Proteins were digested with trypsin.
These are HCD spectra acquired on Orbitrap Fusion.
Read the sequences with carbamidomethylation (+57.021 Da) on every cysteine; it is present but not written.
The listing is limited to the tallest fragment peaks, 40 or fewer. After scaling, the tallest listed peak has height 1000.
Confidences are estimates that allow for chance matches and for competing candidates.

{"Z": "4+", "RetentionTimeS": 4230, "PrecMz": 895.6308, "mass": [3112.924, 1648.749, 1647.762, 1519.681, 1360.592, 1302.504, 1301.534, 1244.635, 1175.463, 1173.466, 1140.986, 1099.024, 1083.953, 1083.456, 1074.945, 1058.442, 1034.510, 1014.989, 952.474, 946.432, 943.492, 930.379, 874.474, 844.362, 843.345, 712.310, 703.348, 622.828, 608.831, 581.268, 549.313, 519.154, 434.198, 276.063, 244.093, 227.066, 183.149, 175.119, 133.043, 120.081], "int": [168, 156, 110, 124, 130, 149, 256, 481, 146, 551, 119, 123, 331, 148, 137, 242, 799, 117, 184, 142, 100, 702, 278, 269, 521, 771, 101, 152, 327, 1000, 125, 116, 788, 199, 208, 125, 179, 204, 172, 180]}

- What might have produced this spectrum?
  1) LLANHPLDCPICDQGGECDLQDQSMMFGSDR (very high, 99%)

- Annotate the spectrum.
  581.27 y5; 1034.51 b9; 434.20 y4; 712.31 y6; 930.38 y8; 1173.47 y10; 843.35 y7; 1244.64 b11; 1083.95 b19++ 13C; 874.47 b8; 1301.53 y11; 1058.44 y9; 244.09 internal DQ; 175.12 y1; 276.06 internal DC; 120.08 immonium F; 133.04 immonium C(cam); 622.83 b11++; 1083.46 b19++; 1074.95 b19-NH3++; 1360.59 b24-NH3++; 549.31 b5; 1519.68 b13; 1647.76 b14

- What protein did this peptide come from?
  NADH-ubiquinone oxidoreductase 75 kDa subunit, mitochondrial (Ndufs1, Q66HF1), residues 120 to 150.